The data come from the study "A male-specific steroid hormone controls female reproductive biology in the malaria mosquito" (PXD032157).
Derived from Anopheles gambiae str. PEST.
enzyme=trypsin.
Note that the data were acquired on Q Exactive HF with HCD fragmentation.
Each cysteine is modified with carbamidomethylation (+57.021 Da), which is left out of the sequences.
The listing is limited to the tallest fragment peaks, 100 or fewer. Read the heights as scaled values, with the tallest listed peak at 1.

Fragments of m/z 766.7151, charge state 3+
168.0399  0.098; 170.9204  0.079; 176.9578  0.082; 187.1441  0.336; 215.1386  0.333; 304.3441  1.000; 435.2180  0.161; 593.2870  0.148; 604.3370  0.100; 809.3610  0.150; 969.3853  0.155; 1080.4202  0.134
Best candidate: TLIEFIAQSVVQCTDSGSGGTK
Conf.: 0.60
Matched peaks:
593.2870,y7
809.3610,y9
969.3853,y10
215.1386,b2
604.3370,b5
1080.4202,y11-NH3
187.1441,a2